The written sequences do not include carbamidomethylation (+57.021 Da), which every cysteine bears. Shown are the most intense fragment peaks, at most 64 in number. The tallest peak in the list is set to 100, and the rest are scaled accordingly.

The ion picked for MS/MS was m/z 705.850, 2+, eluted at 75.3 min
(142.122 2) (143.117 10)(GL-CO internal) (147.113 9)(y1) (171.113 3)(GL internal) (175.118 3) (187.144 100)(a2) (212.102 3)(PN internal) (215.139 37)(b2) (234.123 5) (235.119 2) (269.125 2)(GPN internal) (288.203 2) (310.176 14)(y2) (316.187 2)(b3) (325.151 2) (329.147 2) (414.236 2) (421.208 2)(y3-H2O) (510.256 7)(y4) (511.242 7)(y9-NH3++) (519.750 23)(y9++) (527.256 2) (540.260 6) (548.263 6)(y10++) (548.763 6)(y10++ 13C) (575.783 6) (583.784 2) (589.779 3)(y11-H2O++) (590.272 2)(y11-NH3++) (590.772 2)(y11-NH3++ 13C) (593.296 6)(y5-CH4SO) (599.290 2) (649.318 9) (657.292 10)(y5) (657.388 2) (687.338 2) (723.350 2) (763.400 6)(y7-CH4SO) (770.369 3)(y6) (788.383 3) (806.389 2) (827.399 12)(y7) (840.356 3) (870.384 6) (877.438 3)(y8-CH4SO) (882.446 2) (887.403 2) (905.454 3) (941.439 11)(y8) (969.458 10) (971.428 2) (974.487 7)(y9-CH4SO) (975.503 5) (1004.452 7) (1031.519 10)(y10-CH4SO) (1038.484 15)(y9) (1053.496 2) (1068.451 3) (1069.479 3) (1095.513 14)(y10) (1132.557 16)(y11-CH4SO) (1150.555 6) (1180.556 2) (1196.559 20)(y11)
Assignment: TITGPNGLM[Oxidation]AEYK
Confidence in the match: very strong, 99%
Other possibilities: none close
Modifications: oxidation on M9
Chemical formula: C61H99N15O21S
Monoisotopic mass: 1409.6861 Da
Matched intensity: 76%
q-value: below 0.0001

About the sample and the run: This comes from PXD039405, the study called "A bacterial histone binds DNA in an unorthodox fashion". The sample: organism: Bdellovibrio bacteriovorus; material: cells; extract: whole cell extract; method: Q Exactive, HCD, 120 min gradient. Peptides were generated by digestion with trypsin. MS/MS fragmentation: HCD.